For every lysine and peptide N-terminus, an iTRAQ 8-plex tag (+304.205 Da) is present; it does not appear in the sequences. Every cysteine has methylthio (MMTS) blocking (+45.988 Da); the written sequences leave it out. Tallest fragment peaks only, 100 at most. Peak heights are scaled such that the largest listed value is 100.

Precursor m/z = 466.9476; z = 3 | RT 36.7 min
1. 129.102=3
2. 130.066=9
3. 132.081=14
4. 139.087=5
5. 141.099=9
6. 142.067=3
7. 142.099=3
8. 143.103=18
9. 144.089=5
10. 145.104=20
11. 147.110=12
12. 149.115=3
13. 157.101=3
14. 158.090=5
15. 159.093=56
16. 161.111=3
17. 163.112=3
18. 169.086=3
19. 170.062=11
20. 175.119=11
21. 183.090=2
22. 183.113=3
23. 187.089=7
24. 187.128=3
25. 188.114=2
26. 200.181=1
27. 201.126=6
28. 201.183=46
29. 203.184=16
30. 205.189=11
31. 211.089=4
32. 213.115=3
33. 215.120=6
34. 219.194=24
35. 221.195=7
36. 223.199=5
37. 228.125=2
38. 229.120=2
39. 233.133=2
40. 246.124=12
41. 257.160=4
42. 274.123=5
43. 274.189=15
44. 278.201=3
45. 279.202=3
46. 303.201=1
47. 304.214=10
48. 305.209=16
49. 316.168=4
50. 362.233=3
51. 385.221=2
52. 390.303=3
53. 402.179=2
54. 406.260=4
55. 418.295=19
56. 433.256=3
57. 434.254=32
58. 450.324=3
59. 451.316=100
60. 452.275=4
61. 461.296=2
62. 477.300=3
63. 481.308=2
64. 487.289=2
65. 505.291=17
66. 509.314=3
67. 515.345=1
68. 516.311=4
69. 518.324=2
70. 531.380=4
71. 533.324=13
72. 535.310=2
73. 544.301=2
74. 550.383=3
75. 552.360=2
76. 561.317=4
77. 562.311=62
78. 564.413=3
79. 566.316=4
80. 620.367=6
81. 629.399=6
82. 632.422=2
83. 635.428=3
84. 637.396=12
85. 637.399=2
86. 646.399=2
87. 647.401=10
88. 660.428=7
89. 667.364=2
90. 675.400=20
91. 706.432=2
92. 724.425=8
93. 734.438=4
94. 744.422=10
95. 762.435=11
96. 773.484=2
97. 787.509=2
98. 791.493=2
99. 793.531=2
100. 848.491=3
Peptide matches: {"EAGLSWK": "98%"}
Elemental formula: C50[13C]14H103N15[15N]2O17
Calculated monoisotopic mass: 1397.8128 Da
Mass error: +5.8 ppm
Intensity explained: 42%
Taxon: Homo sapiens
Observed mass: 1397.821 Da
Order not fixed by the main ion series: none
Assigned peaks: 159.093 = imm. W, 305.209 = whole tag, 406.260 = a1, 434.254 = b1, 451.316 = y1, 477.300 = a2, 505.291 = b2, 544.301 = b3-H2O, 562.311 = b3, 620.367 = y2-NH3, 637.399 = y2, 647.401 = a4, 675.400 = b4, 724.425 = y3, 744.422 = b5-H2O, 762.435 = b5

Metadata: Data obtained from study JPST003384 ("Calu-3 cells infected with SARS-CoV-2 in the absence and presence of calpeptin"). Source organism: Homo sapiens. Sample conditions: strain: Calu-3; material: cells. Enzyme used for proteolysis: trypsin. MS instrument: TripleTOF 5600.